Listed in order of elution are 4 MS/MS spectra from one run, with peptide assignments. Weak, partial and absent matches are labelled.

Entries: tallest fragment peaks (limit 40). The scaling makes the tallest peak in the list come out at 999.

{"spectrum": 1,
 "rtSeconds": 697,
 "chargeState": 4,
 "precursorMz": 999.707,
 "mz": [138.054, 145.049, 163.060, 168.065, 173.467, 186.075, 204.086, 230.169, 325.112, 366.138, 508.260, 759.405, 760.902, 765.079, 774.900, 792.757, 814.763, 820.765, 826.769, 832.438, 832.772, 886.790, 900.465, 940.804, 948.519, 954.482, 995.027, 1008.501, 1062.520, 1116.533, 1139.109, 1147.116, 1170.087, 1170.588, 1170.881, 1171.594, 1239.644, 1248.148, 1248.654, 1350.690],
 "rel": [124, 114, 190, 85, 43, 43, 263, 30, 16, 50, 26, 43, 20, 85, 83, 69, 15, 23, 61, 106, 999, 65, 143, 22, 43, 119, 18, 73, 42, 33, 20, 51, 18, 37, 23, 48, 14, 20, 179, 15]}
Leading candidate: no confident match

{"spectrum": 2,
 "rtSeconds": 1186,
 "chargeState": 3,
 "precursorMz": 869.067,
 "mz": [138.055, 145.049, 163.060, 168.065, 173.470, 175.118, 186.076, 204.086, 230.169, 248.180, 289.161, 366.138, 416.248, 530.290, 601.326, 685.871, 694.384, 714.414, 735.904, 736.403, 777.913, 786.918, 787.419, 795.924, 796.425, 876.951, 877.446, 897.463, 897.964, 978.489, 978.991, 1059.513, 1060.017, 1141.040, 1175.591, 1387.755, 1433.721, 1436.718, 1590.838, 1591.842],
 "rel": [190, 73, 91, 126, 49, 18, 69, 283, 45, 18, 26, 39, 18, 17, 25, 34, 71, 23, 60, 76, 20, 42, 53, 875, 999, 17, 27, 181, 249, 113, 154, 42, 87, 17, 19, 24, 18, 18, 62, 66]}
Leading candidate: [TMT6plex]-WNALN[Glycan:HexNAc2Hex5]ATVGGR picked at isotope +1, probability 90%
Peak identities:
  138.055 HexNAc fragment
  168.065 HexNAc-2H2O
  175.118 y1
  186.076 HexNAc-H2O
  204.086 HexNAc
  230.169 intact tag
  289.161 y3
  366.138 HexHexNAc
  416.248 b1
  530.290 b2
  601.326 b3
  694.384 Y0(2+)
  714.414 b4
  795.924 Y1(2+)
  796.425 Y1(2+) iso1
  897.463 Y2(2+)
  897.964 Y2(2+) iso1
  978.489 Y3(2+)
  978.991 Y3(2+) iso1
  1059.513 Y4(2+)
  1060.017 Y4(2+) iso1
  1387.755 Y0
  1590.838 Y1
  1591.842 Y1 iso1

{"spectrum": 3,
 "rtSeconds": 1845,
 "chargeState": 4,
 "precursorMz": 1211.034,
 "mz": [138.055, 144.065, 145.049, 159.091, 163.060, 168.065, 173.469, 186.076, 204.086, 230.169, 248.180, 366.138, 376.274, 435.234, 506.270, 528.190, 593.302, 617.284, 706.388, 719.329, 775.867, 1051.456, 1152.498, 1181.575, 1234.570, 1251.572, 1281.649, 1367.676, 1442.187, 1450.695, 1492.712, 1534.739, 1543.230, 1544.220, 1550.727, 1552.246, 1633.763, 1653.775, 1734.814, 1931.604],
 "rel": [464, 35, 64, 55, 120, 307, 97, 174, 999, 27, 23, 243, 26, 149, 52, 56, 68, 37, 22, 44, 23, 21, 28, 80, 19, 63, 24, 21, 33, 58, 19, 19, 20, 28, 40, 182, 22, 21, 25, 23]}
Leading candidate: [TMT6plex]-NNC[Carbamidomethyl]TETVWLWSVGTNISAPYR with an N-glycan of about 2143 Da, composition not settled, taking the precursor as the M+1 isotope peak, probability 90%
Peak identities:
  138.055 HexNAc fragment
  144.065 HexNAc fragment
  159.091 imm W
  168.065 HexNAc-2H2O
  186.076 HexNAc-H2O
  204.086 HexNAc
  230.169 intact tag
  366.138 HexHexNAc
  435.234 y3
  506.270 y4
  528.190 Hex2HexNAc
  593.302 y5
  706.388 y6
  719.329 b4
  1234.570 b8
  1450.695 Y1(2+)
  1552.246 Y2(2+)

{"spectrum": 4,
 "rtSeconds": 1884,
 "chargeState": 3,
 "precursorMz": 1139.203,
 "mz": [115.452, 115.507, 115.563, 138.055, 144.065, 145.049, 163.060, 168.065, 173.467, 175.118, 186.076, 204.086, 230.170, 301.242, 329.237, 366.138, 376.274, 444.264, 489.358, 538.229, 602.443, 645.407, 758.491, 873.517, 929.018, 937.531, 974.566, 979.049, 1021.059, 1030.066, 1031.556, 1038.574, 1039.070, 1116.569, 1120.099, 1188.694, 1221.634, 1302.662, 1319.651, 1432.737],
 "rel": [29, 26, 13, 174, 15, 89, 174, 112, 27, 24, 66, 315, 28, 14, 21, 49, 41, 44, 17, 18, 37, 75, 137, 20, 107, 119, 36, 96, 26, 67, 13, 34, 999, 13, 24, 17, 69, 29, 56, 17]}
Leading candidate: [TMT6plex]-VDN[Glycan:HexNAc2Hex7]QTLTDIPLFLR picked at isotope +1, probability 90%
Peak identities:
  138.055 HexNAc fragment
  144.065 HexNAc fragment
  168.065 HexNAc-2H2O
  175.118 y1
  186.076 HexNAc-H2O
  204.086 HexNAc
  230.170 intact tag
  301.242 a1
  329.237 b1
  366.138 HexHexNAc
  444.264 b2
  645.407 y5
  758.491 y6
  873.517 y7
  937.531 Y0(2+)
  974.566 y8
  1039.070 Y1(2+)
  1116.569 b8
  1188.694 y10
  1221.634 Y3(2+)
  1302.662 Y4(2+)

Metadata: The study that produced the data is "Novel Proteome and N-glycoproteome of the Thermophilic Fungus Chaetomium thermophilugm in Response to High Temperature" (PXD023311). The analysed material came from Thermochaetoides thermophila. Sample conditions: strain: CGMCC 3.17990; material: mycelium; medium: CCM medium; time: 3 days growth; temperature: 30, 50 and 55 °C mixed in one TMT set; fraction: 8. Proteolysis: trypsin. Note that the data were acquired on Q Exactive Plus with HCD fragmentation.